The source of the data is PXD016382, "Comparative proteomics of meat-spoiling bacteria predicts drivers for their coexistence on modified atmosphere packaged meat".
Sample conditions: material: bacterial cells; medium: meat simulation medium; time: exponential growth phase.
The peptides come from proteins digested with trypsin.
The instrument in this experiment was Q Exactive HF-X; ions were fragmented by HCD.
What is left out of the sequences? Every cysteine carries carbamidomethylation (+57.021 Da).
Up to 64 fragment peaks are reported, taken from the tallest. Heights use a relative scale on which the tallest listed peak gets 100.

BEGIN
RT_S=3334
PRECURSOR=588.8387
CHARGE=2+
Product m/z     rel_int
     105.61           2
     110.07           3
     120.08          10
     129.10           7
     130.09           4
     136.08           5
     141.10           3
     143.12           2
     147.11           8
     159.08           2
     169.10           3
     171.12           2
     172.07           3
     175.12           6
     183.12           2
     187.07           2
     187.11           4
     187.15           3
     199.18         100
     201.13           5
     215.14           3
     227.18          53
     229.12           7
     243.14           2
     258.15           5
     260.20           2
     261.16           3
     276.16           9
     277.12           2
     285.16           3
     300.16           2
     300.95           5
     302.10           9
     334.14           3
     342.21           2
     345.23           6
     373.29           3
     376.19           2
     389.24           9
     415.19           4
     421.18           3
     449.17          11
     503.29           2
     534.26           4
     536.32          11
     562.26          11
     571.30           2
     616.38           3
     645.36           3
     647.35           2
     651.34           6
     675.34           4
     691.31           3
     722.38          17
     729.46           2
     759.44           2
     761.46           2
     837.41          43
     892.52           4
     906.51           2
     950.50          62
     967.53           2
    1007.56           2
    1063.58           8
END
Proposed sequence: LLIDADFIEK
Estimated confidence: 0.99
PTMs: none
Molecular formula: C55H89N11O17
Calculated mass: 1175.6438 Da
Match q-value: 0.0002
Ion assignments:
y1 147.11
y2 276.16
y3 389.24
y4 536.32
y5 651.34
y6 722.38
y7 837.41
y8 950.50
y9 1063.58
b2 227.18
y1-H2O 129.10
y1-NH3 130.09
y2-H2O 258.15
a2 199.18
DA-CO internal 159.08
DA internal 187.07
ID-CO internal 201.13
IE-CO internal 215.14
ID internal 229.12
IE internal 243.14
FI internal 261.16
IDA internal 300.16
DAD internal 302.10
ADF internal 334.14
LID internal 342.21
DFI internal 376.19
IDAD internal 415.19
DADF internal 449.17
F immonium 120.08